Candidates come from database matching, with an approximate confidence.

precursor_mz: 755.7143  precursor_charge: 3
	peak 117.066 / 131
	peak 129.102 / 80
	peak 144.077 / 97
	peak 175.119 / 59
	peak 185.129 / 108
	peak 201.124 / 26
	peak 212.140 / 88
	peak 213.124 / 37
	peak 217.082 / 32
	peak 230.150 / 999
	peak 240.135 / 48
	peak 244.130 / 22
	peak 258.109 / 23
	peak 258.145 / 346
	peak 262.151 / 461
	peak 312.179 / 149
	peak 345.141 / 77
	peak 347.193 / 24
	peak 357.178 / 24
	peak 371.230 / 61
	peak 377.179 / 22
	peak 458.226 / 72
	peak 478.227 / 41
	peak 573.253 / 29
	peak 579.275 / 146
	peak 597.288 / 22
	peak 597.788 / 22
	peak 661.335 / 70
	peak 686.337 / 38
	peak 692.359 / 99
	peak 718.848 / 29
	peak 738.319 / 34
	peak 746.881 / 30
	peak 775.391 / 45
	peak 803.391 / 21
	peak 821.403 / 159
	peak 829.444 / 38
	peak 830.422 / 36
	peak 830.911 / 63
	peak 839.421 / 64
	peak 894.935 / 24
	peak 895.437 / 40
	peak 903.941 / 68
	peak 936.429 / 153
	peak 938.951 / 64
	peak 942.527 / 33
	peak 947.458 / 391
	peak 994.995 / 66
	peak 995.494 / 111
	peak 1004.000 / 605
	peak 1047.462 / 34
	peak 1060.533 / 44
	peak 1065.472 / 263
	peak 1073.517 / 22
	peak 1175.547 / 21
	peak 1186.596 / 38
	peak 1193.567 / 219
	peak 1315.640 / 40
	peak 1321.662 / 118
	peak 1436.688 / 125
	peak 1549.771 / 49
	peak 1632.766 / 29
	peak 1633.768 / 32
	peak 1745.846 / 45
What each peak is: nothing assigned
Peptide matches: no peptide assigned
Precursor neutral mass: 2264.121 Da

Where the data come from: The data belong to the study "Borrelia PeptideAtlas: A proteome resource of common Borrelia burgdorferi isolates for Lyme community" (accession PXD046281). Sample organism: Borreliella burgdorferi. Sample details: run type: fraction series; strain: B31-5A4; extract: total proteome, high pH reversed-phase fractionation; fraction: fraction 7.